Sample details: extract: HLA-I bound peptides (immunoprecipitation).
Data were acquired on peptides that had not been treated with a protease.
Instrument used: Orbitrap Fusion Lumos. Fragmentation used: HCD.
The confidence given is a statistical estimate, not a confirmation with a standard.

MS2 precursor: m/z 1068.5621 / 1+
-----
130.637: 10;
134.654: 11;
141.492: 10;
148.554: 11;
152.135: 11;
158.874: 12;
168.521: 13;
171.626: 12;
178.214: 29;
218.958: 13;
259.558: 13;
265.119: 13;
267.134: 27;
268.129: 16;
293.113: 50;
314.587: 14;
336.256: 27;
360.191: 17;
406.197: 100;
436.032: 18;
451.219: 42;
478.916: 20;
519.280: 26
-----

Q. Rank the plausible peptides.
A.
1) EYILVPSTF (99%)

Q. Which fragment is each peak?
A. a2 (265.119), y2 (267.134), b2 (293.113), b3 (406.197), y4 (451.219), b4 (519.280)

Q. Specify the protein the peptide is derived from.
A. Calpain-2 catalytic subunit (CAPN2, P17655), residues 481 to 489.

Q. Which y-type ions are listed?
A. y2 and y4.

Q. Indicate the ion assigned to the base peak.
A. mz=406.197; ion=b3; description=the first 3 residues (EYI), charge 1+

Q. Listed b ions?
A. b2, b3 and b4.